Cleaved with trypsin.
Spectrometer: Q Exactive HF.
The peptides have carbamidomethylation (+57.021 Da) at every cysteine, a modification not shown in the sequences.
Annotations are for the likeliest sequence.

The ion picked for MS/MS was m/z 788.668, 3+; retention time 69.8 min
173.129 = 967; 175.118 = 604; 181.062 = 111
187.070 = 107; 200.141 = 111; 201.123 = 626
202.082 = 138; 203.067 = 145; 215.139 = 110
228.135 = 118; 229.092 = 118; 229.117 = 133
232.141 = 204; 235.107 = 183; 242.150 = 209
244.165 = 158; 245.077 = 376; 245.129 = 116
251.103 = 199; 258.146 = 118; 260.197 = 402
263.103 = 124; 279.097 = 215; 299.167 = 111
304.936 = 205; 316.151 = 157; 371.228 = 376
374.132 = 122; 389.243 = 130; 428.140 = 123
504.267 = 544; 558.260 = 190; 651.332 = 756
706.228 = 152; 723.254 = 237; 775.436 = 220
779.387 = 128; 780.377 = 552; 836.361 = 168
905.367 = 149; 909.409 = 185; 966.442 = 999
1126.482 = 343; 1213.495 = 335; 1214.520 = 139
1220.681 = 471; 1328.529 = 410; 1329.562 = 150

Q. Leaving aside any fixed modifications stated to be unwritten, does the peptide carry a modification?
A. Negative.

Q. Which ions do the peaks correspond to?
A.
173.129	LS-CO internal
187.070	GE internal
201.123	LS internal
202.082	SN internal
203.067	DS internal
228.135	NL internal
229.092	NN internal
229.117	LD internal
235.107	FD-CO internal
245.077	DE internal
251.103	a2
260.197	y2
263.103	FD internal
279.097	b2
316.151	SLD internal
371.228	y3-H2O
389.243	y3
504.267	y4
651.332	y5
706.228	b6-NH3
723.254	b6
780.377	y6
905.367	b8-H2O
909.409	y7
966.442	y8
1126.482	y9
1213.495	y10
1328.529	y11

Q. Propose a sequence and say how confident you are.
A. YDESNNLSLDSCGEEFDELK (very strong)

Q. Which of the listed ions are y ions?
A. y2, y3, y4, y5, y6, y7, y8, y9, y10 and y11.

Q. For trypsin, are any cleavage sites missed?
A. None were missed.

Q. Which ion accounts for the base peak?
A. What appears at m/z 966.442 is y8, namely the last 8 residues (GEEFDELK), charge 1+.

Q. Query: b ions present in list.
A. b2 and b6.